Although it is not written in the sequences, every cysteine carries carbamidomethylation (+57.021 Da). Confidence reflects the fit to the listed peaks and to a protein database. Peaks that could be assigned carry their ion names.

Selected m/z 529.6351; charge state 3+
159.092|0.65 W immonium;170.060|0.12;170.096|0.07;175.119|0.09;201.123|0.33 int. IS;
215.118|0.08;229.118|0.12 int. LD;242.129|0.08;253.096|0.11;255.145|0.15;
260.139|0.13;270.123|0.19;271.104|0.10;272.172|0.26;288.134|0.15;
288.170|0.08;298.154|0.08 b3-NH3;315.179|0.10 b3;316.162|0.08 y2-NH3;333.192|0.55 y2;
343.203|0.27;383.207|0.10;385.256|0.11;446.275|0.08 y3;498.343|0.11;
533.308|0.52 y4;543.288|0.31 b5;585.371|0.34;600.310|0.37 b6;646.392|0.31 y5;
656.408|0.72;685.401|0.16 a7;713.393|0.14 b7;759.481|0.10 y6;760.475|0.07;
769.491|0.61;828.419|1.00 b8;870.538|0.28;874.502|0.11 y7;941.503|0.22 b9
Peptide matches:
1) GTRLDGLDLISIWK (confidence 99%)
Formula: C72H119N19O21; Calculated monoisotopic mass: 1585.8828 Da; Precursor mass error: +0.4 ppm; Backbone bonds with an ion: 9 of 13; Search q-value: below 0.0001

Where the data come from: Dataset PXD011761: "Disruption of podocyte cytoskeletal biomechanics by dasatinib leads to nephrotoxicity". Biological source: Mus musculus. Recorded for this sample: strain: conditionally immortalized mouse podocyte line; material: differentiated podocytes (cultured cells); treatment: dasatinib; dose: 2 µM; time: 1 h treatment; extract: phosphotyrosine immunoprecipitation, in-gel trypsin digest. Protease for the digest: trypsin. Acquired on Q Exactive.